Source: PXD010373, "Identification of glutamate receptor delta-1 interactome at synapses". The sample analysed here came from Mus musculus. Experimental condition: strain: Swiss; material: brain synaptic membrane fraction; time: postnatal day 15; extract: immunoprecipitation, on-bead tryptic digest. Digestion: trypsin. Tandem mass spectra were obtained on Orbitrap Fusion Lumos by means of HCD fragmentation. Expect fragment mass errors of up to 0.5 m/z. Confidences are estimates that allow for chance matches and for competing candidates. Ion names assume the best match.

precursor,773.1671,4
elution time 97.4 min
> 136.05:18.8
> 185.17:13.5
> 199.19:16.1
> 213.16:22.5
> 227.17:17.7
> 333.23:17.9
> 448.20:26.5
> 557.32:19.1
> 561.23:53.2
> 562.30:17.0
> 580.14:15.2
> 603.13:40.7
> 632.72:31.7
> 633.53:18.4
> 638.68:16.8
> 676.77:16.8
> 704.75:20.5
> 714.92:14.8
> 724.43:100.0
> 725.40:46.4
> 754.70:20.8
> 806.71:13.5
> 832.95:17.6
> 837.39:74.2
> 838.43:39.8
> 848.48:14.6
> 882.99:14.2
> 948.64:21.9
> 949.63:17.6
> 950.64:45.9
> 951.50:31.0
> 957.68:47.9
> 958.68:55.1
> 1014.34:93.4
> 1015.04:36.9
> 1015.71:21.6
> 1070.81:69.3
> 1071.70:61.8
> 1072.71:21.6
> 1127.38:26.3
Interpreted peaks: immonium Y at 136.05, a2 at 185.17, b2 at 213.16, y3 at 333.23, y4 at 448.20, b16^3+ at 557.32, y5 at 561.23, y5 iso1 at 562.30, b19^3+ at 638.68, y6 at 724.43, y6 iso1 at 725.40, y7 at 837.39, y7 iso1 at 838.43, b19-H2O^2+ at 948.64, y8 at 950.64, y8 iso1 at 951.50, b19^2+ at 957.68, b20^2+ at 1014.34, b21^2+ at 1070.81, b22^2+ at 1127.38
Proposed peptides:
* VLADIRADKDQASDGLSSALLILYLDSAR (prob. 0.90)
Chemical formula: C134H225N37O46
Precursor mass error: -0.4 ppm
Organism: Mus musculus
Order not shown by the fragments: V1-L2, A3-L16, S17-A19, S27-R29